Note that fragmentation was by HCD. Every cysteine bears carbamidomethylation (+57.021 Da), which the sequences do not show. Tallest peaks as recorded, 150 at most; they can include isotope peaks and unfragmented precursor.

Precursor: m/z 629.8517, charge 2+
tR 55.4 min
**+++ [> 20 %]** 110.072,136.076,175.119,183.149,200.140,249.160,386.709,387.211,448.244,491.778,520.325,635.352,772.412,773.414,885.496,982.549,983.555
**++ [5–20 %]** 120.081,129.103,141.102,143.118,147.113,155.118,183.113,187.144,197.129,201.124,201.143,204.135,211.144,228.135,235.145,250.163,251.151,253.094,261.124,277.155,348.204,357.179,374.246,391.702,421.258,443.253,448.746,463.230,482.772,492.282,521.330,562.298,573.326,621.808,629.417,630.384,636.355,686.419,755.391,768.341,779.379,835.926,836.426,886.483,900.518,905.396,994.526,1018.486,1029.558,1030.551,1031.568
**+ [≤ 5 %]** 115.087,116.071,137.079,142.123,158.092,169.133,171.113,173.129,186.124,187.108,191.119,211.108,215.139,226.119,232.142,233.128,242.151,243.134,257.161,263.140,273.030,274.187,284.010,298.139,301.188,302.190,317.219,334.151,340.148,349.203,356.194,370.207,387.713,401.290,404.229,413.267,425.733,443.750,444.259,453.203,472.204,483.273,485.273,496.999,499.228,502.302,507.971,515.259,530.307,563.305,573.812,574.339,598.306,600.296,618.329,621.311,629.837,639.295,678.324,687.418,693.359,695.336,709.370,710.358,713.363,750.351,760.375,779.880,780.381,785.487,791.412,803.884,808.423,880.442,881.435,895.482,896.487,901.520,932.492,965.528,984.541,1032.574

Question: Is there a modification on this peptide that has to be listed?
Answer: The answer is no.

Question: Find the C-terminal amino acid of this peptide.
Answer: Arginine, written R.

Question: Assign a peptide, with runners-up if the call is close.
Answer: IYPLHDVFVR
Certainty: 99%
Close rivals: n/a

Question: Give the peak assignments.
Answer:
175.119 → y1
274.187 → y2
421.258 → y3
520.325 → y4
635.352 → y5
772.412 → y6
386.709 → y6^2
885.496 → y7
443.253 → y7^2
982.549 → y8
491.778 → y8^2
277.155 → b2
158.092 → y1-17
257.161 → y2-17
404.229 → y3-17
618.329 → y5-17
755.391 → y6-17
965.528 → y8-17
482.772 → y8-18^2
356.194 → b3-18
249.160 → a2
183.149 → internal-PL-28
211.144 → internal-PL
233.128 → internal-YP-28
251.151 → internal-LH
253.094 → internal-HD
261.124 → internal-YP
348.204 → internal-PLH
463.230 → internal-PLHD
499.228 → internal-HDVF
562.298 → internal-PLHDV
709.370 → internal-PLHDVF
110.072 → H immonium
120.081 → F immonium
136.076 → Y immonium
137.079 → Y immonium 13C
250.163 → a2 13C
387.211 → y6^2 13C
387.713 → y6^2 13C2
443.750 → y7^2 13C
483.273 → y8-18^2 13C
492.282 → y8^2 13C
521.330 → y4 13C
563.305 → internal-PLHDV 13C
636.355 → y5 13C
773.414 → y6 13C
983.555 → y8 13C

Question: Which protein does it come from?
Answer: Small ribosomal subunit protein eS1 (RPS3A, P61247), residues 204 to 213.